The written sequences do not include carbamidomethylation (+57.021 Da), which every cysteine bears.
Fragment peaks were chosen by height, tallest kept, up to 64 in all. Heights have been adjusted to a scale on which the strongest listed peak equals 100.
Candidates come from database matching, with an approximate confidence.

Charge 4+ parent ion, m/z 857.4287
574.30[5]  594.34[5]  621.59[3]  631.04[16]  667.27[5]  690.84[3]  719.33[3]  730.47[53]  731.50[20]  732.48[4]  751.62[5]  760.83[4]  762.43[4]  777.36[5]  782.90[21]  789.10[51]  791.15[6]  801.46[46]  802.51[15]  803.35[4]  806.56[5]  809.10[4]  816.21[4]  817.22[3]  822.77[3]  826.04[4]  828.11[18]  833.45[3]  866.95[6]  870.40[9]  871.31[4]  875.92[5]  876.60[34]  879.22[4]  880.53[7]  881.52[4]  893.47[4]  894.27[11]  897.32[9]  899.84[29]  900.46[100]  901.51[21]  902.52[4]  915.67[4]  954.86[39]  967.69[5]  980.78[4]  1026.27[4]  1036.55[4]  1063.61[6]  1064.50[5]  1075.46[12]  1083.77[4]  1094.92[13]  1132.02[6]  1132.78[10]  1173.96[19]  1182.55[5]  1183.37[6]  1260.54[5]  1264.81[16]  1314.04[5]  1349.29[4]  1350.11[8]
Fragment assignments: 667.27 is b5, 730.47 is y7, 731.50 is y7 M+1, 789.10 is b23³⁺, 801.46 is y8, 802.51 is y8 M+1, 897.32 is b17²⁺, 899.84 is y17²⁺ or b26³⁺, 900.46 is y9, 901.51 is y9 M+1, 954.86 is b18²⁺, 1063.61 is y10, 1064.50 is y10 M+1, 1173.96 is b23-H2O²⁺ or b23-NH3²⁺, 1182.55 is b23²⁺, 1349.29 is b26²⁺
Peptide candidates:
* DFKFEPPTGAGLPSKGYDPGSNTYVAPSSVNVK | very likely, 90%
Modifications: none
Molecular formula: C155H232N38O50
Bond coverage: 7 of 32
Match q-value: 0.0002
Protein: Aconitate hydratase, mitochondrial (SPAC24C9.06c, O13966)
Order not shown by the fragments: D1-E5, P6-Y17, P19-T23, P27-K33

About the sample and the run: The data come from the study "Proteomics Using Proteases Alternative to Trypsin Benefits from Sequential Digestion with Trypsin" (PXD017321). Taxon: Schizosaccharomyces pombe OY26. Sample conditions: strain: oy26; material: whole cell lysate; extract: in-gel digest with AspN. Peptides were generated by digestion with Asp-N. The mass spectrometer used was LTQ Orbitrap Elite, with CID as the fragmentation method. Expect fragment mass errors of up to 0.5 m/z.